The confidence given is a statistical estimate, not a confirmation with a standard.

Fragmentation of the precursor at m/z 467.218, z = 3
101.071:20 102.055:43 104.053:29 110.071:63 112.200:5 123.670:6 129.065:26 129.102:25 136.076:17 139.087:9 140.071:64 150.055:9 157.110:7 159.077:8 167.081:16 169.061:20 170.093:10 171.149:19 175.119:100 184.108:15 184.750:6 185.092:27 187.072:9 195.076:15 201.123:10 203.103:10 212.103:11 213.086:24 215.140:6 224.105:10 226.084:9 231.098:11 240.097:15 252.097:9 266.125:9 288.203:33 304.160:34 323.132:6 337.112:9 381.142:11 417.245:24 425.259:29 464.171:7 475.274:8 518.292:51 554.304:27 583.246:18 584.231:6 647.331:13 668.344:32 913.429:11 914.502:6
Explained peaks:
| m/z | ion |
|---|---|
| 175.12 | y1 +R |
| 288.20 | y2 +L |
| 425.26 | y3 +H |
| 554.30 | y4 +E |
| 668.34 | y5 +N |
| 913.43 | y7 +NM |
| 157.11 | y1-18 |
| 212.10 | b2-18 |
| 213.09 | b2-17 |
| 583.25 | b5-18 |
| 584.23 | b5-17 |
| 101.07 | a1 |
| 102.06 | imm(E) |
| 104.05 | imm(M) |
| 110.07 | imm(H) |
Top hit: QTEQNMNEHLR 99%
Modifications: none
Explained intensity: 45%
Backbone bonds with an ion: 6 of 10
Protein match: Probable RNA methyltransferase YabB (yabB, P37543)
Location: 131-141
Taxon: Bacillus subtilis
Observed mass: 1398.632 Da

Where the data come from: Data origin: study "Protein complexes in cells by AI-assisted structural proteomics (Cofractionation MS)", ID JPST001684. The sample derives from Bacillus subtilis subsp. subtilis str. 168. Sample details: strain: 168. Proteins were digested with trypsin. Instrument = Q Exactive.